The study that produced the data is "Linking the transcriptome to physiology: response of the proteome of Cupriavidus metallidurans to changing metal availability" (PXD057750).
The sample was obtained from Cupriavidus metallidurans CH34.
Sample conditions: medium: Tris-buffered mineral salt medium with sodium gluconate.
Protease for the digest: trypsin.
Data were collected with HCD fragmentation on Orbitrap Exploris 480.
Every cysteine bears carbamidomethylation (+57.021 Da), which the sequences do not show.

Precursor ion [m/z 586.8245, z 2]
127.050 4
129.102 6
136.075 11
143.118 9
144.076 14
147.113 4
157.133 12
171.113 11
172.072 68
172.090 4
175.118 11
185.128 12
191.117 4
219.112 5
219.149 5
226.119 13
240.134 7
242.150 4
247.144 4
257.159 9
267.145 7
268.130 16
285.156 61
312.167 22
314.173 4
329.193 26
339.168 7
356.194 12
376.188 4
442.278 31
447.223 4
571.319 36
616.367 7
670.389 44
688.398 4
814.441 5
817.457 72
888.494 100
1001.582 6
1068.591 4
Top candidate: NGLAFVELPGR, very strong
Chemical formula: C53H85N15O15
Theoretical neutral mass: 1171.6350 Da
Mass error: -0.4 ppm
Intensity explained: 90%
Bond coverage: 8 of 10
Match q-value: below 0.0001
Protein match: Dihydrofolate synthase/folylpolyglutamate synthase (folC, Q1LKI6)
Location: 286-296
Taxon: Cupriavidus metallidurans
Observed mass: 1171.634 Da
Order taken from the database: N1-G2, P9-G10
Ion assignments:
175.12	y_1
329.19	y_3
442.28	y_4
571.32	y_5
670.39	y_6
817.46	y_7
888.49	y_8
1001.58	y_9
172.07	b_2
285.16	b_3
356.19	b_4
312.17	y_3-NH3
267.15	b_3-H2O
268.13	b_3-NH3
339.17	b_4-NH3
144.08	a_2
257.16	a_3
143.12	internal GL-CO
157.13	internal LA-CO
171.11	internal GL
185.13	internal LA
191.12	internal AF-CO
219.11	internal AF
219.15	internal FV-CO
242.15	internal GLA
247.14	internal FV
376.19	internal FVE
447.22	internal AFVE